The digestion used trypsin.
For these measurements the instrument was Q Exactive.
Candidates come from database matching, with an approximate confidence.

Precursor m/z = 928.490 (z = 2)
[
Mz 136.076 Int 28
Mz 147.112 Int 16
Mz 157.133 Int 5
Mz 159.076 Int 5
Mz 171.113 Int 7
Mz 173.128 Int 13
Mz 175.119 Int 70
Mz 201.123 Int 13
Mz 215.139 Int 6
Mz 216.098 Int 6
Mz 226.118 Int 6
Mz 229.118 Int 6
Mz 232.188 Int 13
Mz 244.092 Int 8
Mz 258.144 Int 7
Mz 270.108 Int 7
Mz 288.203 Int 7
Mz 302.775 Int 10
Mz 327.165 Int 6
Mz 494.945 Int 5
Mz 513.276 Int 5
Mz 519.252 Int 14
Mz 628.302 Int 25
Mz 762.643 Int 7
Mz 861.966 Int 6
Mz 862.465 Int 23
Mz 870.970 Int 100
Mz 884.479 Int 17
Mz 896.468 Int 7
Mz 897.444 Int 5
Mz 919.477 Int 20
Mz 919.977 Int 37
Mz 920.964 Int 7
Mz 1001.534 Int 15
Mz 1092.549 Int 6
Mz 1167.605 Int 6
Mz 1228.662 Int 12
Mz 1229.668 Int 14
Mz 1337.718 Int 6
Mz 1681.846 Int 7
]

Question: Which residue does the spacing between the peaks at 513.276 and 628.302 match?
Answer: Observed 115.026, residue mass 115.027, matched to aspartate (D).

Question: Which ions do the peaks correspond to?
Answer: 175.12 [y1+]; 519.25 [y5+]; 1001.53 [y10+]; 1228.66 [y12+]; 870.97 [y16++]; 244.09 [b2+]; 513.28 [b4+]; 628.30 [b5+]; 1167.61 [b10+]; 1337.72 [b12+]; 1681.85 [b16+]; 861.97 [y16-H2O++]; 216.10 [a2+]; 919.48 [precursor-H2O++]; 919.98 [precursor-NH3++]; 171.11 [internal-VA]; 258.14 [internal-AVS]; 1229.67 [y12+ M+1]

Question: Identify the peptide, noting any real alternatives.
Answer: DQLRDQVAQLAVSGAER 99%

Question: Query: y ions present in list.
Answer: y1, y5, y10, y12 and y16.